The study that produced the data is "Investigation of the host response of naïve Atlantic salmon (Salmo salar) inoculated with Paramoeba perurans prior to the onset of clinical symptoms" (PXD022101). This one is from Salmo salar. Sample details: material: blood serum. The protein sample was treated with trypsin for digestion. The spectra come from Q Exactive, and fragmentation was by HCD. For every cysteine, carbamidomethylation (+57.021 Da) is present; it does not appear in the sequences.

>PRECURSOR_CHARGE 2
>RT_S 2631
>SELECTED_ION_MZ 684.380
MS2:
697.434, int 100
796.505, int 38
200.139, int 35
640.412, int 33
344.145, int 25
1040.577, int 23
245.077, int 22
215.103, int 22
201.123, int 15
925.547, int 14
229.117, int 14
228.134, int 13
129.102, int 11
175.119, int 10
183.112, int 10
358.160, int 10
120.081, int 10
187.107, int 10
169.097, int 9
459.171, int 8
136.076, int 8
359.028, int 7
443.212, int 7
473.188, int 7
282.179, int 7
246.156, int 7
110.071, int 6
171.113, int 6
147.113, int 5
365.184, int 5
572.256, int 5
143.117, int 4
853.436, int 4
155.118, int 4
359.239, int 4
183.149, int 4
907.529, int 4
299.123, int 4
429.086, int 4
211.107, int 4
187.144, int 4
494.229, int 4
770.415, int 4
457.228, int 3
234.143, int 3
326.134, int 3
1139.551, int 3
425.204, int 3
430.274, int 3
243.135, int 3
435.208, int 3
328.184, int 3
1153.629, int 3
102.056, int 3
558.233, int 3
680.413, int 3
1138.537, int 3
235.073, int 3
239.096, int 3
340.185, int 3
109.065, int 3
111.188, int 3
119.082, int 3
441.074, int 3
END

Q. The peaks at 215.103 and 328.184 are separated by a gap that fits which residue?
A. gap=113.081; residue=leucine or isoleucine (L/I); residue mass=113.084

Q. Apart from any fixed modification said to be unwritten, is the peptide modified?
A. Yes. Modification list: deamidation on N4.

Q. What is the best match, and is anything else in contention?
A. {"VDIN(+0.98)EVGPLALAR": "99%"}

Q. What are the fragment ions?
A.
mz,ion
102.06,imm E
175.12,y1
187.11,a2
201.12,int DI-CO
215.10,b2
229.12,int DI
245.08,int N(+0.98)E
246.16,y2
282.18,int PLA
328.18,b3
344.15,int DIN(+0.98)
358.16,int IN(+0.98)E
359.24,y3
425.20,b4-H2O
430.27,y4
443.21,b4
457.23,int IN(+0.98)EV
473.19,int DIN(+0.98)E
572.26,b5
640.41,y6
680.41,y7-NH3
697.43,y7
796.51,y8
907.53,y9-H2O
925.55,y9
1040.58,y10

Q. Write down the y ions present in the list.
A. y1, y2, y3, y4, y6, y7, y8, y9 and y10.